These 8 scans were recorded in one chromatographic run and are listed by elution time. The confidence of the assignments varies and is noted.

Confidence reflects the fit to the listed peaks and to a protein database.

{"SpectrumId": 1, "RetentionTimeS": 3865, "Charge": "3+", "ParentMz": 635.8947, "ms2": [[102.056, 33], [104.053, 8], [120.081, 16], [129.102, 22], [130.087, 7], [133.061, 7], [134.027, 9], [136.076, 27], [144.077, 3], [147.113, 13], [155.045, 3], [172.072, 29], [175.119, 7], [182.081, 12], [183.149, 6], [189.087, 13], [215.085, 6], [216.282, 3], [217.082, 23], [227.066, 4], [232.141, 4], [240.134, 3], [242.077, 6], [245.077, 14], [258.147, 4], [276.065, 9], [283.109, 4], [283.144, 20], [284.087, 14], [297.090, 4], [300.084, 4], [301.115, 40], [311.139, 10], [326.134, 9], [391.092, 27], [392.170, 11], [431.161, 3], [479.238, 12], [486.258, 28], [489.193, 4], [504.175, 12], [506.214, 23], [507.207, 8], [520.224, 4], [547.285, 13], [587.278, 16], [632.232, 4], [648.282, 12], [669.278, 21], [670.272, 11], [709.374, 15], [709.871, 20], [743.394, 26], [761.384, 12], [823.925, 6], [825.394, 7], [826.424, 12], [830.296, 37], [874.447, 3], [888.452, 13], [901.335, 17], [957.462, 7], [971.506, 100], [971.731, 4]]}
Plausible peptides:
1. DC[+57.0215]DLQEDEAC[+57.0215]YN[+0.9840]C[+57.0215]GR - 75%
Peak labels: y1 175.119; y2 232.141; y3 392.170; y4 507.207; y5 670.272; y6 830.296; y7 901.335; b2 276.065; b3 391.092; b4 504.175; b5 632.232; immonium E 102.056; immonium Y 136.076

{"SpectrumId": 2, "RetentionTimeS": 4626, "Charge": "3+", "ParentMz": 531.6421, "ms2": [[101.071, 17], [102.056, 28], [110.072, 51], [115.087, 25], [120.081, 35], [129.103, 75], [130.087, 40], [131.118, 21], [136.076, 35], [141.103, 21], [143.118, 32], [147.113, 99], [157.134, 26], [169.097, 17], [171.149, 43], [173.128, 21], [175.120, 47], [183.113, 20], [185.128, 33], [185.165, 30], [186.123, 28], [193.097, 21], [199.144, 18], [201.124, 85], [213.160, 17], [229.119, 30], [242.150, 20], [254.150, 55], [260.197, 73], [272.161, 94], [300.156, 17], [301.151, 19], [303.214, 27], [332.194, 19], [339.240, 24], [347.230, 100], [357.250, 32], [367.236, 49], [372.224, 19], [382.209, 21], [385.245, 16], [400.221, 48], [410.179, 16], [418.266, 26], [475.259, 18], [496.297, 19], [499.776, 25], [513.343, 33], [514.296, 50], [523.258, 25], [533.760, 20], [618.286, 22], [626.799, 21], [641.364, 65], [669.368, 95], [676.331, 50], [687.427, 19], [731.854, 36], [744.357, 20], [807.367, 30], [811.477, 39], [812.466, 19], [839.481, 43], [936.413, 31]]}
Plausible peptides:
1. LK[+57.0215]AAAEIGISANHIK - 30%
Peak labels: y1 147.113; y2 260.197; y6 669.368; y8 839.481; b6 641.364; b8 811.477; y1-H2O 129.103; y1-NH3 130.087; b2-H2O++ 141.103; internal ISA-H2O 254.150; internal ISA 272.161; internal EIG 300.156; internal SANH 410.179; immonium E 102.056; immonium H 110.072

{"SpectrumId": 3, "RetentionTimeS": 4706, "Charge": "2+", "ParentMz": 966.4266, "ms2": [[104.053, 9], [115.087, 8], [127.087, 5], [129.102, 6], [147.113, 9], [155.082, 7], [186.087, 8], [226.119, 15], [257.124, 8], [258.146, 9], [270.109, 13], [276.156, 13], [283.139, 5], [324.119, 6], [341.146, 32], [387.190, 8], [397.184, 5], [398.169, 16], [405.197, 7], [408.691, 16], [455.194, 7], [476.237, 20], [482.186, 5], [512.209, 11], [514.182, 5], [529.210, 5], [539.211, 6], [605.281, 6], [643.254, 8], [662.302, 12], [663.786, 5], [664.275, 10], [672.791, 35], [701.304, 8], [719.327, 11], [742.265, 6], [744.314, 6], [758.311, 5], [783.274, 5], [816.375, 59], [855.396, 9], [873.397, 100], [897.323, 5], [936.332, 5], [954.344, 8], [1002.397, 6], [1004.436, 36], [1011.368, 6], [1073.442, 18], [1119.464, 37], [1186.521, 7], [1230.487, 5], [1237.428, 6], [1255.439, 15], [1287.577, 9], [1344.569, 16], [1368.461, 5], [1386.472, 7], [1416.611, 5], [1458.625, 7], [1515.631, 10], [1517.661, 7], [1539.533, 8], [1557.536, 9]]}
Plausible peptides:
1. ANASATETIAEETQEETH - 90%
Bond coverage: 9 of 17 | Source protein: Tumor protein D52 (TPD52, A0A8V0XME1) | Termini: one end was not made by the enzyme | Residues the ladder does not order: A1-N2, S4-A5, T13-H18
Peak labels: y6 744.314; y8 1002.397; y9 1073.442; y10 1186.521; y11 1287.577; y12 1416.611; y13 1517.661; b2 186.087; b3 257.124; b5-H2O 397.184; b5-NH3 398.169

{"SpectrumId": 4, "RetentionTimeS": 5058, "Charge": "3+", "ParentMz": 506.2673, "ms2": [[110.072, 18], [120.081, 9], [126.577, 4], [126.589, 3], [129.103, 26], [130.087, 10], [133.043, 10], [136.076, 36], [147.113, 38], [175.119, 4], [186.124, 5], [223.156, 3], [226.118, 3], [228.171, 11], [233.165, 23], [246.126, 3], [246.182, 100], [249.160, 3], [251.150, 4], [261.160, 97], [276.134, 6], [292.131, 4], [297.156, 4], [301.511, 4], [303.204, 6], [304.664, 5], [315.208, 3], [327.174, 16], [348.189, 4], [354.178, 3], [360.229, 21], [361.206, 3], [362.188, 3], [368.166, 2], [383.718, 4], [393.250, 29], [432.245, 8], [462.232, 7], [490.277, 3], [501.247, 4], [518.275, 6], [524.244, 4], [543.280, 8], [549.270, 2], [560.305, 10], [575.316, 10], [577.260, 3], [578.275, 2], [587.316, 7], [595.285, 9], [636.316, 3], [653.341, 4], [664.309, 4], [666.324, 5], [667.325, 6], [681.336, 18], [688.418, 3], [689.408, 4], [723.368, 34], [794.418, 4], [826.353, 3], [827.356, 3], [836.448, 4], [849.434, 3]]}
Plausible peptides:
1. AGK[+57.0215]GFYIYQEGVK - 50%
2. [+57.0215]-AGKGFYIYQEGVK - 20%
The site of the modification is ambiguous.
Peak labels for the leading candidate: y1 147.113; y2 246.182; y3 303.204; y4 432.245; y5 560.305; y6 723.368; y6++ 362.188; y7 836.448; b5 518.275; b6 681.336; b7 794.418; b9++ 543.280; b11++ 636.316; y1-H2O 129.103; y1-NH3 130.087; y2-H2O 228.171; b3-NH3 297.156; b4-NH3 354.178; b5-NH3 501.247; b6-NH3 664.309; a5 490.277; a6 653.341; internal YQ 292.131; immonium F 120.081; immonium Y 136.076

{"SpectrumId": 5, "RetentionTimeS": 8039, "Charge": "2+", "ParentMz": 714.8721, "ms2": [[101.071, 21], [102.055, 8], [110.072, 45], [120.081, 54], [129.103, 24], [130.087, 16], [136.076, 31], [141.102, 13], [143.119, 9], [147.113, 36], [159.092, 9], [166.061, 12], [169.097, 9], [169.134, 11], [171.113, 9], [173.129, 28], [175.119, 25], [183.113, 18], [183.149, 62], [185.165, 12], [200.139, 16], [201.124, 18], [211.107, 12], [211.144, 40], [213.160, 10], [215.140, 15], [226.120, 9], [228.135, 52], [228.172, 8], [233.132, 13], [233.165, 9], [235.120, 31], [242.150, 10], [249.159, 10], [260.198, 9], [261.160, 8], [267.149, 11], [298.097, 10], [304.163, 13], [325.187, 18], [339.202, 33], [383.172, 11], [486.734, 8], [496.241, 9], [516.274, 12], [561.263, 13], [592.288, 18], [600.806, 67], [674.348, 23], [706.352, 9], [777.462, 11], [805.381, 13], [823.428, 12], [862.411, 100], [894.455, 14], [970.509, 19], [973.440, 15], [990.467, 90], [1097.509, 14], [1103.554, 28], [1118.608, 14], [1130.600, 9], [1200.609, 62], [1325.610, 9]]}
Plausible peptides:
1. INPLQGMLQEER with an M+1 precursor - 99%
Bond coverage: 9 of 11 | Source protein: Protein SHQ1 homolog (SHQ1, A0A8V0ZCP4) | Residues the ladder does not order: I1-N2, Q9-E10
Peak labels: y1 175.119; y2 304.163; y4 561.263; y5 674.348; y6 805.381; y7 862.411; y8 990.467; y9 1103.554; y10 1200.609; y10++ 600.806; b2 228.135; b3 325.187; y8-NH3 973.440; y8-H2O++ 486.734; y10-NH3++ 592.288; b2-NH3 211.107; a2 200.139; internal PL-CO 183.149; internal PL 211.144; internal LQ 242.150; internal PLQ 339.202; immonium Q 101.071; immonium E 102.055

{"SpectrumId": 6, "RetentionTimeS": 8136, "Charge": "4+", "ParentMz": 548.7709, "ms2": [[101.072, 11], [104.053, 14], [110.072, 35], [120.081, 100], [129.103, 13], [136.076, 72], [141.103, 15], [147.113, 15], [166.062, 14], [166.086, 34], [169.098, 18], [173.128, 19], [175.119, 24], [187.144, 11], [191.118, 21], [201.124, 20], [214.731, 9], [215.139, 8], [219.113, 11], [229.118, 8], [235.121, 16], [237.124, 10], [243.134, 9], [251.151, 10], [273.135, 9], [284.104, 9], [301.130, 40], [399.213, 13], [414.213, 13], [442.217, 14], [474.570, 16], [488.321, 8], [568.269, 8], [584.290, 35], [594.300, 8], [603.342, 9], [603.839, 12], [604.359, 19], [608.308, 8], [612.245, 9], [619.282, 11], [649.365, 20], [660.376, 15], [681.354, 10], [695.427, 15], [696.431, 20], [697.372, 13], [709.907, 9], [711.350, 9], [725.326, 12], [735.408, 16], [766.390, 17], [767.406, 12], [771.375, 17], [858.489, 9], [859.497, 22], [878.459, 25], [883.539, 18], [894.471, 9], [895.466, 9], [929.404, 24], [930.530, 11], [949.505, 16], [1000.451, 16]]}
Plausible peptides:
1. YHIELDPHFN[+0.9840]DILGQHSR - 90%
Bond coverage: 9 of 17 | Source protein: Casein kinase II subunit alpha' (P21869) | Residues the ladder does not order: Y1-H2, E4-D6, F9-I12, G14-Q15, H16-S17
Peak labels: y1 175.119; y3 399.213; y5 584.290; y6 697.372; y10++ 594.300; y11+++ 442.217; y12++ 711.350; y12+++ 474.570; b2 301.130; b3 414.213; b6 771.375; a2 273.135; internal PHFN[+0.9840]D 612.245; internal PHFN[+0.9840]DI 725.326; immonium Q 101.072; immonium H 110.072; immonium F 120.081; immonium Y 136.076

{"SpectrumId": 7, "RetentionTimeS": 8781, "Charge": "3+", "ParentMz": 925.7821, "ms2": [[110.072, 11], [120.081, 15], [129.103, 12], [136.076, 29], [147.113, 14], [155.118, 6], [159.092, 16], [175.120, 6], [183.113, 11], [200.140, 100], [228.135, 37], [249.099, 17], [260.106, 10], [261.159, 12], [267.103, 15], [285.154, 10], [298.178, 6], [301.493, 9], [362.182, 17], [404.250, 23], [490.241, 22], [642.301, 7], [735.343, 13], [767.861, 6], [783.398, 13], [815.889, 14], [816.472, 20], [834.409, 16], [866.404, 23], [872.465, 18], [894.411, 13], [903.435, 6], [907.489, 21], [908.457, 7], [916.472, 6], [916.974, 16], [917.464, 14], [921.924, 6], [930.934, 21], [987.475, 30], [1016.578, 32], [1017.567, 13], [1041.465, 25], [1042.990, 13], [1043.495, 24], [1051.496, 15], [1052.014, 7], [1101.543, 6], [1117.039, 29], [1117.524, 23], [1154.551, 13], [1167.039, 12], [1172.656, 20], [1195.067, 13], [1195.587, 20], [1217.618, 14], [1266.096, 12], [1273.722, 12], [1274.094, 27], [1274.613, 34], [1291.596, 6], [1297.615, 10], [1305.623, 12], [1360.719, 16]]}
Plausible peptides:
1. NIGTGVMQIETGPANHIFSC[+57.0215]GADGTVK with an M+1 precursor - 99%
Bond coverage: 15 of 26 | Source protein: DmX-like protein 1 (DMXL1, A0A8V0Y1L8) | Residues the ladder does not order: N1-I2, G5-V6, G12-N15, S19-D23, G24-V26
Peak labels: y1 147.113; y4 404.250; y9 894.411; y10 1041.465; y11 1154.551; y12 1291.596; y16++ 815.889; y17++ 866.404; y18++ 930.934; y19++ 987.475; y20++ 1051.496; y21++ 1117.039; y23++ 1195.067; y25++ 1274.094; b2 228.135; b3 285.154; y1-H2O 129.103; y18-H2O++ 921.924; y20-NH3++ 1042.990; b26-H2O++ 1305.623; a2 200.140; internal MQ 260.106; internal IF 261.159; immonium H 110.072; immonium F 120.081; y20-NH3++ isotope 1043.495

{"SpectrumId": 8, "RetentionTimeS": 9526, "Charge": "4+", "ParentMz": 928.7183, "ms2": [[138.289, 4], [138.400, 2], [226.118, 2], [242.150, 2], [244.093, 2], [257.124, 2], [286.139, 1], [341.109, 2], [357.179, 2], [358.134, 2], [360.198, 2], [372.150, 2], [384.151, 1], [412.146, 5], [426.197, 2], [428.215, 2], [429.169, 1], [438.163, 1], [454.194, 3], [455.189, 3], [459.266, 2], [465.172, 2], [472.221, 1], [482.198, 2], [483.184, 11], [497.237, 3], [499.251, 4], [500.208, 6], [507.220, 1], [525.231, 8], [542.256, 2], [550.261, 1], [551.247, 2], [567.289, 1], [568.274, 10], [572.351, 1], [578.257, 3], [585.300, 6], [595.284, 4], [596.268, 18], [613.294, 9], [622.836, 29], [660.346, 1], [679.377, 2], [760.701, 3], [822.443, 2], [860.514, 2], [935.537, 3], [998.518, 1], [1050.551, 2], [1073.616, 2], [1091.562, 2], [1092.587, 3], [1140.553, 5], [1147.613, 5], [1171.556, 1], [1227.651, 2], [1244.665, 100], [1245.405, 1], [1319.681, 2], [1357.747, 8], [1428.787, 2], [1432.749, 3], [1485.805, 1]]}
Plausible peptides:
1. GDLQQQNITHIAIPQEAYNAVHVSGS[+79.9663]PTTLTTVK - 45%
2. GDLQQQNITHIAIPQEAYNAVHVS[+79.9663]GSPTTLTTVK - 10%
The site of the modification is ambiguous.
Peak labels for the leading candidate: y8 860.514; y11 1171.556; y21++ 1140.553; y21+++ 760.701; b3 286.139; b5 542.256; b10++ 568.274; b12 1319.681; b12++ 660.346; b13 1432.749; y21-H3PO4++ 1091.562; b5-NH3 525.231

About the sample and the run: Enzyme: trypsin. Data were collected with HCD fragmentation on Q Exactive.